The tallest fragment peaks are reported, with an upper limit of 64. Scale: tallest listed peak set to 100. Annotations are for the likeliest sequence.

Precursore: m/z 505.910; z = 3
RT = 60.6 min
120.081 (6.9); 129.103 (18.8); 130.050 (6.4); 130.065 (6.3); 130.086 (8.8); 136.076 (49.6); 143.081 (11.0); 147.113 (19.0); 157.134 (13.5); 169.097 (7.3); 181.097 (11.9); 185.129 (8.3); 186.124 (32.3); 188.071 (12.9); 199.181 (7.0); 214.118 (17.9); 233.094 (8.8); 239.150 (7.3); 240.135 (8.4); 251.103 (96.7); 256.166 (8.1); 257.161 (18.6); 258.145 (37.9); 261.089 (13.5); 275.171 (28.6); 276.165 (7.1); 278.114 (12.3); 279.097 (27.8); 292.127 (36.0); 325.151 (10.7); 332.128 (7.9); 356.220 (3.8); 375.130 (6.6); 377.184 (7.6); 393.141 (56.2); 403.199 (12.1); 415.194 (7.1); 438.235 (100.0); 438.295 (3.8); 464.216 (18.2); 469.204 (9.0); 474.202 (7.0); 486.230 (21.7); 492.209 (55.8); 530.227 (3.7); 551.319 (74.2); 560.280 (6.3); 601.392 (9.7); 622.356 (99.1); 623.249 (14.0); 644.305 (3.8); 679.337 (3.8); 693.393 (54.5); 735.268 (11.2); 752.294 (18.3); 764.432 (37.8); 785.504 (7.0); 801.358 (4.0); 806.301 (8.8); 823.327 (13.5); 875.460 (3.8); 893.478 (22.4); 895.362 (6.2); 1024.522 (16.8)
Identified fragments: y1 = 147.113; y2 = 275.171; y3 = 438.235; y4 = 551.319; y4(2+) = 276.165; y5 = 622.356; y6 = 693.393; y7 = 764.432; y8 = 893.478; y9 = 1024.522; b2 = 279.097; b3 = 393.141; b4 = 492.209; b5 = 623.249; b6 = 752.294; b7 = 823.327; y1-H2O = 129.103; y1-NH3 = 130.086; y2-H2O = 257.161; y2-NH3 = 258.145; y8-H2O = 875.460; b2-H2O = 261.089; b3-H2O = 375.130; b4-H2O = 474.202; b6-NH3 = 735.268; b7-NH3 = 806.301; a2 = 251.103; a4 = 464.216; internal AA = 143.081; internal AL-CO = 157.134; internal AL = 185.129; internal NV-CO = 186.124; internal NV = 214.118; internal AAL = 256.166; internal YN = 278.114; internal YQ = 292.127; internal MEA = 332.128; internal YNV = 377.184; imm. Y = 136.076
Proposed sequence: DYNVMEAAALYQK (very strong)
PTMs: none
Molecular formula: C67H102N16O22S
Calculated monoisotopic mass: 1514.7075 Da
Share of listed intensity explained: 85%
Order taken from the database: D1-Y2

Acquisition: Digest: trypsin. The measurements used Q Exactive as the mass spectrometer and HCD for fragmentation.